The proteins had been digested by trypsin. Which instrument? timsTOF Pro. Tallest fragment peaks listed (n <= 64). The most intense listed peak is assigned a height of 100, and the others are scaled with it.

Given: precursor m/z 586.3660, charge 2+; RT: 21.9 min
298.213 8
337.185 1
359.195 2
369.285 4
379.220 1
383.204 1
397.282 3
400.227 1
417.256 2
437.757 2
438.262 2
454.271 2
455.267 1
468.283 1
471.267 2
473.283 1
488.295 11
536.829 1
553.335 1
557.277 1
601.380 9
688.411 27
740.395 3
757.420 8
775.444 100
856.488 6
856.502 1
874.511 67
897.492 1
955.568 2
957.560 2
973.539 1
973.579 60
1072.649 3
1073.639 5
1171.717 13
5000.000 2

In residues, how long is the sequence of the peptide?
11 residues.

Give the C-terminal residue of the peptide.
The residue is arginine (R).

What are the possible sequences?
1. VVVVSSLANKR - 0.99

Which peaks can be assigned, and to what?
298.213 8 b_3
337.185 1 unknown
359.195 2 internal SSLA
369.285 4 a_4
379.220 1 y_7-H2O²⁺
383.204 1 unknown
397.282 3 b_4
400.227 1 y_3-NH3
417.256 2 y_3
437.757 2 y_8²⁺
438.262 2 y_8²⁺ isotope
454.271 2 unknown
455.267 1 unknown
468.283 1 unknown
471.267 2 y_4-NH3
473.283 1 unknown
488.295 11 y_4
536.829 1 y_10²⁺
553.335 1 b_6-H2O
557.277 1 unknown
601.380 9 y_5
688.411 27 y_6
740.395 3 unknown
757.420 8 unknown
775.444 100 y_7
856.488 6 unknown
856.502 1 y_8-H2O
874.511 67 y_8
897.492 1 unknown
955.568 2 y_9-H2O
957.560 2 unknown
973.539 1 unknown
973.579 60 y_9
1072.649 3 y_10
1073.639 5 unknown
1171.717 13 parent
5000.000 2 unknown

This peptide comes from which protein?
Uncharacterized protein (EDS130_LOCUS33300, A0A815HA81, Adineta ricciae), residues 156 to 166 (other genes whose proteins hold it: 2).